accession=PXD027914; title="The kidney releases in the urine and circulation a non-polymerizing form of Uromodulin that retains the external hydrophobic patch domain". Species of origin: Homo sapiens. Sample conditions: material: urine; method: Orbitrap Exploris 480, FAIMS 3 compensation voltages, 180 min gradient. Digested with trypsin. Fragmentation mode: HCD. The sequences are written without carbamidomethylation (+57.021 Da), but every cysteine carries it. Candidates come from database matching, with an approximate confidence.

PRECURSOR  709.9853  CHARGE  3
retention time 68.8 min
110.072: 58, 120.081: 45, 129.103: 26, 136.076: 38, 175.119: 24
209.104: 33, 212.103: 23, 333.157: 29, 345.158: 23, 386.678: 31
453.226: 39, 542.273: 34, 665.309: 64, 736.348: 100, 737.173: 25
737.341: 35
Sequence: HAVSFM(ox)TCTQNVAPDMFR
Probability: 90%
Runners-up: none
Modified residues: oxidation on M6 | Explained intensity: 77% | Backbone bonds with an ion: 7 of 17 | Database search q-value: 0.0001 | Protein match: Peptidyl-glycine alpha-amidating monooxygenase (PAM, P19021) | Residues: 322-339 | Measured neutral mass: 2126.934 Da
Fragment annotation: 175.119 is y1 +R, 453.226 is y3 +MF, 665.309 is y5 +PD, 333.157 is y5²⁺, 736.348 is y6 +A, 209.104 is b2 +HA, 542.273 is b5 +VSF, 345.158 is b6²⁺ +M(ox), 386.678 is b7-H2O²⁺, 110.072 is H immonium, 120.081 is F immonium